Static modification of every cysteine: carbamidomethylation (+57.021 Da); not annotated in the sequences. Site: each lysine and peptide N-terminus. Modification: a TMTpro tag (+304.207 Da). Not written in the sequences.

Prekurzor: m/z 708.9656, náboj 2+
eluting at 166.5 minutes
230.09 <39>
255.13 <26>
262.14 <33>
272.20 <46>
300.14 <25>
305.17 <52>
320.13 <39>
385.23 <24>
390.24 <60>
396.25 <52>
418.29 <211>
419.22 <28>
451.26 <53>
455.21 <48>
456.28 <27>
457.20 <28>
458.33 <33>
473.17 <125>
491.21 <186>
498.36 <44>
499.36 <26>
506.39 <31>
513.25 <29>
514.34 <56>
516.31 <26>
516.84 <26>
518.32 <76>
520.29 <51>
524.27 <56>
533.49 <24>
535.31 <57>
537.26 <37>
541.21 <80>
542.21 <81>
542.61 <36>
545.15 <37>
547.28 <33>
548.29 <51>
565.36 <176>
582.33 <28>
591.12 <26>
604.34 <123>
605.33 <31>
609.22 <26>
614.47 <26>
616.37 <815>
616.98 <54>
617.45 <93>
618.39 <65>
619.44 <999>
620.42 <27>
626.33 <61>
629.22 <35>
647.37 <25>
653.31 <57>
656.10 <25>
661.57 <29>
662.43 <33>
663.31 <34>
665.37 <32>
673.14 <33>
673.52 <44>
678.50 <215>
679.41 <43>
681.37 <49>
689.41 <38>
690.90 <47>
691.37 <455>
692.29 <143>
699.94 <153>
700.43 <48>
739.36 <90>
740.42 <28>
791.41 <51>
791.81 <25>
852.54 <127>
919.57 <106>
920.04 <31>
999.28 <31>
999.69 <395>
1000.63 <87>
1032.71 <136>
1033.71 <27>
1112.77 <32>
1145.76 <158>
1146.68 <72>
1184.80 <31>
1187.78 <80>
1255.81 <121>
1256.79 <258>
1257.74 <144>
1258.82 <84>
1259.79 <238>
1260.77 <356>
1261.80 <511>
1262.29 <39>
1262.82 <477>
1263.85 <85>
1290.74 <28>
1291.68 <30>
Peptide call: LFLLQLIPR - secure
Modifications: only the fixed ones; Theoretical neutral mass: 1415.9189 Da; Share of listed intensity explained: 24%; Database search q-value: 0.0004; From protein: Fanconi anemia group A protein (FANCA, O15360); Organism: Homo sapiens; Order not shown by the fragments: P8-R9
Annotated peaks:
m/z 999.69: y(8)
m/z 678.50: b(3)
m/z 418.29: b(1)
m/z 565.36: b(2)
m/z 1145.76: b(7)
m/z 699.94: precursor-H2O²⁺
m/z 1032.71: b(6)
m/z 852.54: y(7)
m/z 919.57: b(5)
m/z 739.36: y(6)
m/z 1000.63: y(8)+i
m/z 1146.68: b(7)+i
m/z 626.33: y(5)
m/z 390.24: a(1)
m/z 272.20: y(2)
m/z 498.36: y(4)
m/z 679.41: b(3)+i
m/z 547.28: b(2)-H2O
m/z 419.22: b(1)+i
m/z 740.42: y(6)+i
m/z 1033.71: b(6)+i
m/z 255.13: y(2)-NH3
m/z 385.23: y(3)

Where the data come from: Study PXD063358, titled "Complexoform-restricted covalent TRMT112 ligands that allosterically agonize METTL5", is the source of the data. Sample organism: Homo sapiens. Ramos cells treated with competitors (50 µM, 3 h) then alkyne probes (10 µM, 1 h); lysate click-conjugated to biotin-azide, streptavidin-enriched, on-bead trypsin digest, TMT labelled, fractionated; C18 nanoLC, Orbitrap MS3-based TMT quantification. For digestion, trypsin was used. The data were collected using CID fragmentation. The fragment scans are low resolution (about ±0.5 m/z).